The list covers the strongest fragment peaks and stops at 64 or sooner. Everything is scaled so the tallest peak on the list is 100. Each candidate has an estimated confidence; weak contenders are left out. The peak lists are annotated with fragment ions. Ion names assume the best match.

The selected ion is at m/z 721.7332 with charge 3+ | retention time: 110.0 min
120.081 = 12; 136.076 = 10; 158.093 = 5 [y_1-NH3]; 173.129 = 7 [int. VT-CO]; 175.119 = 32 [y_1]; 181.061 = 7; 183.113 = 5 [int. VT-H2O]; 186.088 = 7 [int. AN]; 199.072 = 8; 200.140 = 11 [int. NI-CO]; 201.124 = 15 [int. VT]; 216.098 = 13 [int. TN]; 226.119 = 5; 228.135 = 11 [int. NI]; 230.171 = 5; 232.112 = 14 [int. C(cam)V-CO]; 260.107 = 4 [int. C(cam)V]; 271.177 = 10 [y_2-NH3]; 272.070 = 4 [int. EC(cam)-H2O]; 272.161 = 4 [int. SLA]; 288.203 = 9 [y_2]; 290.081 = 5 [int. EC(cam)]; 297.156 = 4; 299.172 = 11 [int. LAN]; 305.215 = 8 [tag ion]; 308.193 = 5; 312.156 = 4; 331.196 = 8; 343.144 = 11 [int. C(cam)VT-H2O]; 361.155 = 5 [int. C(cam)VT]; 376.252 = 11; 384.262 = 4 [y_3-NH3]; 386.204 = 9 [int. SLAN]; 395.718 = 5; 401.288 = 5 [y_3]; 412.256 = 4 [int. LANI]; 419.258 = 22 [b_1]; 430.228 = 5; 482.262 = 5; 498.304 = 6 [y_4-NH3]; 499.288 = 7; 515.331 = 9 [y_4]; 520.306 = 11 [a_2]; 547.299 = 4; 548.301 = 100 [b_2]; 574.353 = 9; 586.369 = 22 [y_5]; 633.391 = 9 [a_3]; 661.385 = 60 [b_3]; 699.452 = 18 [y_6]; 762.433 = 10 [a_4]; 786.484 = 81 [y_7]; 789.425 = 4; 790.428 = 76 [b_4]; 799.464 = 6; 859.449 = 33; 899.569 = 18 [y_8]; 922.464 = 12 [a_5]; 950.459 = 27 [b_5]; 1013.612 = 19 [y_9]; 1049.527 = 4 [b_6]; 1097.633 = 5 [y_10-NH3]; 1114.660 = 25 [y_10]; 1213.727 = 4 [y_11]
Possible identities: {"(tmtpro)-NELEC(cam)VTNISLANIIR": "high"}
Formula: C86[13C]7H160N24[15N]2O30S; Calculated monoisotopic mass: 2162.1690 Da; Precursor mass error: +4.1 ppm; Bond coverage: 15 of 15; Source protein: Actin-binding protein WASF1 (Wasf1, Q5BJU7); Neutral mass: 2162.178 Da

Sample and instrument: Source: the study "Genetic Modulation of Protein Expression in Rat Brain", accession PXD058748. Material from Rattus norvegicus was analysed. Sample conditions: material: whole brain. Digested with trypsin. Precursors were fragmented using HCD; instrument: Orbitrap Fusion.